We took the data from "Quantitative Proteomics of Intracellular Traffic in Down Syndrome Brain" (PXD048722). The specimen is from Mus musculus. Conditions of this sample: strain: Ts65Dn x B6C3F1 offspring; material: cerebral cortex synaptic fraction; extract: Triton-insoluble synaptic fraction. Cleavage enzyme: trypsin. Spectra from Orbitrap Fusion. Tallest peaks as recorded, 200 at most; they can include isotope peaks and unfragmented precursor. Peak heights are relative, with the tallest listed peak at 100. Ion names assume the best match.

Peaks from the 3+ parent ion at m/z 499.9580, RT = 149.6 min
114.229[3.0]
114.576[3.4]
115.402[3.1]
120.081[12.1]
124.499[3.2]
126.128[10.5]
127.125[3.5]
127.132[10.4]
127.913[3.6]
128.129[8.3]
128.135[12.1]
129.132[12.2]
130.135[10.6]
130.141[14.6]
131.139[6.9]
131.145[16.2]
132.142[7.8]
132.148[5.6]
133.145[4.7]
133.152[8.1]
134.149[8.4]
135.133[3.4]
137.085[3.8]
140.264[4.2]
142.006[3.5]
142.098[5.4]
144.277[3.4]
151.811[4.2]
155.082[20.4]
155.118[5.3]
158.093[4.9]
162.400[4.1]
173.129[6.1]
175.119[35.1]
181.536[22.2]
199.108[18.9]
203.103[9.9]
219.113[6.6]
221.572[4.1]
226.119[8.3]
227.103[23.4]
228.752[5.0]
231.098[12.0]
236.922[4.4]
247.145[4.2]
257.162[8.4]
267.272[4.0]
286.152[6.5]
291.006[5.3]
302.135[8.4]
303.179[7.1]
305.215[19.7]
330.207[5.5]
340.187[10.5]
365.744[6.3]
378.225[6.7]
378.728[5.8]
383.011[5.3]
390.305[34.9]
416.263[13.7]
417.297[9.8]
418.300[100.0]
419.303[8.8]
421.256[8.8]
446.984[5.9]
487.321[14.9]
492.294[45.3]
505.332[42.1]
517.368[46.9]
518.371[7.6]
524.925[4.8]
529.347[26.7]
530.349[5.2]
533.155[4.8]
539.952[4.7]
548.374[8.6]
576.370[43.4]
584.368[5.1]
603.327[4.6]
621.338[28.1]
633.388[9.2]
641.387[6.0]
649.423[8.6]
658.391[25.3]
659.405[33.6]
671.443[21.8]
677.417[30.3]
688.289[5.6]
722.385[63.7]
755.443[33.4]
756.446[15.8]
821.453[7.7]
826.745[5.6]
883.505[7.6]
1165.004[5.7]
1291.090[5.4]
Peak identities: y1 +R at 175.119, y3 +FV at 421.256, y4 +A at 492.294, y5 +E at 621.338, y6 +T at 722.385, y7 +V at 821.453, b1 +[TMTpro]-L at 418.300, b2 +S at 505.332, b3 +A at 576.370, b4 +T at 677.417, y1-NH3 at 158.093, y2-NH3 at 257.162, y5-H2O at 603.327, b2-H2O at 487.321, b4-H2O at 659.405, a1 at 390.305, a3 at 548.374, a4 at 649.423, int TE-CO at 203.103, int AF at 219.113, int TE at 231.098, int FV at 247.145, int TEA at 302.135, imm. F at 120.081, tag ion at 305.215, reporter at 126.128, reporter at 127.125, reporter at 127.132, reporter at 128.129, reporter at 128.135, reporter at 129.132, reporter at 130.135, reporter at 130.141, reporter at 131.139, reporter at 131.145, reporter at 132.142, reporter at 132.148, reporter at 133.145, reporter at 133.152, reporter at 134.149, b1 M+1 at 419.303
Peptide: [TMTpro]-LSATVTEAFVR [0.99]
Modified residues: a TMTpro tag on the N-terminus
Elemental formula: C61[13C]7H113N15[15N]2O20
Calculated mass: 1496.8523 Da
Bonds covered: 9 of 10
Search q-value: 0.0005
Source protein: Valine--tRNA ligase (Vars1, Q9Z1Q9)
Position in protein: 450-460
Taxon: Mus musculus
Likely co-fragmented peptide: [TMTpro]-IVPGAPELLQR, 3+, precursor 499.64. Ions: y2 at 303.179, y3 at 416.263, b2 at 517.368, y4 at 529.347, y5 at 658.391, b4 at 671.443, y6 at 755.443, y8 at 883.505